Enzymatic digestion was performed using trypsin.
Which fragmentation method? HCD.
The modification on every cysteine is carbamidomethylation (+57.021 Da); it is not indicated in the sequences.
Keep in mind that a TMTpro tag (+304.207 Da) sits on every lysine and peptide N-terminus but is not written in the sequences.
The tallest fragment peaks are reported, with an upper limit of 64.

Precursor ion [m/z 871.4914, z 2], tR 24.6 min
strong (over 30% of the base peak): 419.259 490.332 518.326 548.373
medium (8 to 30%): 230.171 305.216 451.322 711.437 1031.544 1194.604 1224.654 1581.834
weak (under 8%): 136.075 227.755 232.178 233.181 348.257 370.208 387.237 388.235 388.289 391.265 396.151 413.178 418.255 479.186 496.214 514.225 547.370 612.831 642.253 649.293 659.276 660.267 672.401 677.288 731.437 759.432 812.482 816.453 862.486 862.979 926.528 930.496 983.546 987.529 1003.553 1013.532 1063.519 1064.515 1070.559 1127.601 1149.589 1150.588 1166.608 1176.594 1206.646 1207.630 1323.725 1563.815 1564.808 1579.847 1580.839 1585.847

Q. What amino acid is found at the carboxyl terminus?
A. Lysine, symbol K.

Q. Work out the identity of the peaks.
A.
y2 548.373
b1 419.259
b2 518.326
a2 490.332
y9 1224.654
y3 711.437
b8 1031.544
b9 1194.604
y1 451.322
cleaved tag 305.216
b7 930.496
a1 391.265
a9 1166.608
immonium Y 136.075
internal-PGSGN 413.178
y4 812.482
b4 672.401
b5 759.432
y6 983.546
b8-H2O 1013.532
y9-H2O 1206.646
y9-NH3 1207.630
b9-H2O 1176.594
a8 1003.553
b6 816.453
y9 2+ 612.831
parent-NH3 2+ 862.979
y8 1127.601
internal-PGSGNT 514.225
y5 926.528
parent-H2O 2+ 862.486
y10 1323.725
a5 731.437

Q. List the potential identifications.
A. NVPGSGNTYPK - near certain

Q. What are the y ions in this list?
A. y1, y2, y3, y4, y5, y6, y8, y9 and y10.

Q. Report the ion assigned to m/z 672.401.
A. At m/z 672.401 the ion is b4, which denotes the first 4 residues (NVPG), charge 1+.

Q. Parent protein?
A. PAT complex subunit CCDC47 (CCDC47, Q96A33), residues 364 to 374.

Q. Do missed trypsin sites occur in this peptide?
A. It has none.